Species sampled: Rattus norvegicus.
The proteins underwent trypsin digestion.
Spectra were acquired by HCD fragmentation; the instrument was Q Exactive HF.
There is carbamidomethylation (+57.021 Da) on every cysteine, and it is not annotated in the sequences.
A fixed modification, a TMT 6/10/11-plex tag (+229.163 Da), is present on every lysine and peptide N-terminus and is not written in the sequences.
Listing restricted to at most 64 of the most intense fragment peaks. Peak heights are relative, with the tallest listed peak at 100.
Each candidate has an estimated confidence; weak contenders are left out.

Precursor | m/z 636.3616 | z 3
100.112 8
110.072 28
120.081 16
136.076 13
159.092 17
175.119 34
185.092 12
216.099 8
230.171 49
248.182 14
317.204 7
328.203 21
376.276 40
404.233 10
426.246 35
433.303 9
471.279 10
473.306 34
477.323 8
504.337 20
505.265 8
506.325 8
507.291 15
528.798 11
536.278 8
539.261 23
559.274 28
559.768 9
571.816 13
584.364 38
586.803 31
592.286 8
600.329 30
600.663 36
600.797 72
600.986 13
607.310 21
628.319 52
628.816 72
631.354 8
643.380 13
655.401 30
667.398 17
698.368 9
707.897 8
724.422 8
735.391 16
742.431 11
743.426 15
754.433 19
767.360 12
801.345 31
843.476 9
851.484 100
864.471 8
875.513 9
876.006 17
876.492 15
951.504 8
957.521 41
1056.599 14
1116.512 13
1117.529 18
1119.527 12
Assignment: SPGIASTNVPSYQK (confidence 0.99)
Modified residues: only the fixed ones
Calculated mass: 1906.0566 Da
Cleavages seen: 12 of 13
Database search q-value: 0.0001
From protein: SET binding factor 2 (Sbf2, A0A8I6A009)
Organism: Rattus norvegicus
Observed mass: 1906.063 Da
Order not shown by the fragments: P2-G3
Fragment assignments: y1 +K (376.276); y2 +Q (504.337); y3 +Y (667.398); y4 +S (754.433); y5 +P (851.484); y5++ (426.246); b1 +S (317.204); b3 +PG (471.279); b4 +I (584.364); b5 +A (655.401); b6 +S (742.431); b7 +T (843.476); b8 +N (957.521); b9 +V (1056.599); b6-H2O (724.422); immonium Y (136.076); cleaved tag (230.171)